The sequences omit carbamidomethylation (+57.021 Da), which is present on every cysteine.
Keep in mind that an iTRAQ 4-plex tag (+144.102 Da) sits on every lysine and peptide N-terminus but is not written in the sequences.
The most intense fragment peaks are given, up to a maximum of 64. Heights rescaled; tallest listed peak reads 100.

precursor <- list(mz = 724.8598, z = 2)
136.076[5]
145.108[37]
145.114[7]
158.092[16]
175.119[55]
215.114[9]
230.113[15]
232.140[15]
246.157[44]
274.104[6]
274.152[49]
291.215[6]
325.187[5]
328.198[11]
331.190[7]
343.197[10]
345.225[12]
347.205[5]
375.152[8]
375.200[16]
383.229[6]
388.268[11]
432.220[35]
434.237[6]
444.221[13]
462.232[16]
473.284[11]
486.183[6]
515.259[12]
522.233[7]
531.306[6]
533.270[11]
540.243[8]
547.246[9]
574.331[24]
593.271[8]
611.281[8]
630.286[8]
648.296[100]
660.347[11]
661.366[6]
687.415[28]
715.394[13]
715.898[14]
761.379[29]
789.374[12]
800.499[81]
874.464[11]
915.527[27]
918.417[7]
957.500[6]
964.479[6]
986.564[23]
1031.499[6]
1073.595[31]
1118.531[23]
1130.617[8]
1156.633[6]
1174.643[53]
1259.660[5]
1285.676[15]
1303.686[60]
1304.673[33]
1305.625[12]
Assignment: WSLELEDQER (99%)
Modifications: only the fixed ones | Calculated monoisotopic mass: 1447.7065 Da | Mass error: -1.0 ppm | Cleavages seen: 7 of 9 | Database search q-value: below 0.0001 | Protein match: Nuclear pore glycoprotein p62 (Nup62, Q63850) | Protein positions: 344-353
Matched peaks:
| m/z | ion |
|---|---|
| 175.119 | y1+ |
| 145.108 | whole tag |
| 432.220 | y3+ |
| 1118.531 | y9+ |
| 158.092 | y1-NH3+ |
| 789.374 | y6+ |
| 660.347 | b4+ |
| 547.246 | y4+ |
| 331.190 | b1+ |
| 918.417 | y7+ |
| 1031.499 | y8+ |
| 531.306 | b3+ |

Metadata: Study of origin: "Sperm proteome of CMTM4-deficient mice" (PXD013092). Sample from Mus musculus. Experimental condition: material: sperm; itraq mix: Cmtm4 knockout and wild type. Proteins were cut into peptides with trypsin. Data acquired on Q Exactive.